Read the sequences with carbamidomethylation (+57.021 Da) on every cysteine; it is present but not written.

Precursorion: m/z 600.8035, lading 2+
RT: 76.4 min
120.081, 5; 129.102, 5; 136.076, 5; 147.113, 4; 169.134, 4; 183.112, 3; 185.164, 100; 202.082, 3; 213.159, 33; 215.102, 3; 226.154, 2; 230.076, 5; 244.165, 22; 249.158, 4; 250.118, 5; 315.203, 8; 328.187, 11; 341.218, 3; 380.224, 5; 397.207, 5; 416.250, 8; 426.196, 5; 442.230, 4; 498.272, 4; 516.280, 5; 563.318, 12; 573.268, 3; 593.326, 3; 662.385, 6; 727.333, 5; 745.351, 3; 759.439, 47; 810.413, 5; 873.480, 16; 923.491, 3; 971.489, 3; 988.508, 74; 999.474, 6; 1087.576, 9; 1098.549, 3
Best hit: NYLSAFGATTR (tentative)
Observed mass: 1199.592 Da
Annotation: 120.081 Imm-F; 136.076 Imm-Y; 250.118 a2; 810.413 y8; 923.491 y9
Apparently also in the isolation window: LVDNPVFTAPK (2+, m/z 600.83): 147.113 y1; 213.159 b2; 244.165 y2; 315.203 y3; 328.187 b3; 416.250 y4; 442.230 b4; 563.318 y5; 662.385 y6; 759.439 y7; 873.480 y8; 988.508 y9; 1087.576 y10

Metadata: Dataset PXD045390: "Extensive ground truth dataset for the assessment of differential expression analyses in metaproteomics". Digestion enzyme: trypsin. Run on Orbitrap Exploris 480, fragmented with HCD.